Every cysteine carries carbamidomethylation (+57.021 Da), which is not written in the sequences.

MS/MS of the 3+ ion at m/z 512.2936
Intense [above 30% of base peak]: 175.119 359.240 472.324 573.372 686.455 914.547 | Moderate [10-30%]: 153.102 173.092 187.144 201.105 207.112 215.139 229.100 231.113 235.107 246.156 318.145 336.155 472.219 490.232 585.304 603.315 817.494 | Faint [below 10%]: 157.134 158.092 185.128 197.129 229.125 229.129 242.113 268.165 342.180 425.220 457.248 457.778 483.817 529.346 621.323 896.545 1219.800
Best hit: TASFTLPMITLLAR - 0.99
Mods: none
Chemical formula: C70H119N17O19S
Bonds covered: 9 of 13
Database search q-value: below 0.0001
Species: Ruegeria pomeroyi
Measured neutral mass: 1533.859 Da
Residues the ladder does not order: T1-A2, S3-L6
Ion assignments:
157.134,int. LA-28
158.092,y1-17
173.092,b2
175.119,y1
185.128,int. LA
187.144,int. TL-28
197.129,int. TL-18
201.105,int. PM-28
207.112,int. SF-28
215.139,int. TL
229.100,int. PM
229.129,y2-17
235.107,int. SF
242.113,b3-18
246.156,y2
318.145,int. SFT-18
336.155,int. SFT
359.240,y3
457.778,y8(2+)
472.324,y4
490.232,b5-18
573.372,y5
603.315,b6-18
621.323,b6
686.455,y6
817.494,y7
896.545,y8-18
914.547,y8

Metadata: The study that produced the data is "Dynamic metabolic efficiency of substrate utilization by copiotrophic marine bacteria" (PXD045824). The study covers Alteromonas macleodii and Ruegeria pomeroyi DSS-3. Proteins were proteolysed with trypsin. Spectra were acquired on Orbitrap Fusion.